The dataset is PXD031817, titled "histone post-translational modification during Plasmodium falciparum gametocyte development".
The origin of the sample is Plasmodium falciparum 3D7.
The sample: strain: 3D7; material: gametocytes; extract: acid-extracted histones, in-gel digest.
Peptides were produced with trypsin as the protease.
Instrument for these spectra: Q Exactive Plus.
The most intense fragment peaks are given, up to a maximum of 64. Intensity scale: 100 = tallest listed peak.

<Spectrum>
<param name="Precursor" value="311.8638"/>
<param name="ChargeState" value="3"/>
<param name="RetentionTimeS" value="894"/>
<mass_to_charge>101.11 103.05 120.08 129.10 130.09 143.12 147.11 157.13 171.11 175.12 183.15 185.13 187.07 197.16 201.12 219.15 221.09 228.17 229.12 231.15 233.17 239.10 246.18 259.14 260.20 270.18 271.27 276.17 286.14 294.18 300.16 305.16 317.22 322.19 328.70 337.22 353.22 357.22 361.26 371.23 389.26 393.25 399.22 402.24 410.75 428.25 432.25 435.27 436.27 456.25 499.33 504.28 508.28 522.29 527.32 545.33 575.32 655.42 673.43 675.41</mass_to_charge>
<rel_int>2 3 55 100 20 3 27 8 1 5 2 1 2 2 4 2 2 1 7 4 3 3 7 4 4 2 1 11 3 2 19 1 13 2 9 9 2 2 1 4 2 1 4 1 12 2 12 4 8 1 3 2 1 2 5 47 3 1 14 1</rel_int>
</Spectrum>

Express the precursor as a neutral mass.
A neutral mass of 932.570 Da follows from (m/z − 1.00728) × 3.

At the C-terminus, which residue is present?
The residue is lysine (K).

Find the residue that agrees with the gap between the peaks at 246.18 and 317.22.
For a gap of 71.04, the match is alanine (A), with residue mass 71.04.

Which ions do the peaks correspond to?
147.11	y1
246.18	y2
317.22	y3
432.25	y4
545.33	y5
673.43	y6
337.22	y6^2+
410.75	y7^2+
389.26	b3
129.10	y1-H2O
130.09	y1-NH3
228.17	y2-H2O
527.32	y5-H2O
655.42	y6-H2O
328.70	y6-NH3^2+
402.24	y7-NH3^2+
233.17	a2
361.26	a3
143.12	int(AV-CO)
171.11	int(AV)
187.07	int(DA)
201.12	int(ID-CO)
229.12	int(ID)
276.17	int(FK)
286.14	int(DAV)
300.16	int(IDA)
357.22	int(KID)
399.22	int(IDAV)
428.25	int(KIDA)
504.28	int(FKID)
101.11	immonium K
120.08	immonium F

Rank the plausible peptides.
{"IFKIDAVK": "99%"}

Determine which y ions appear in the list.
y1, y2, y3, y4, y5, y6 and y7.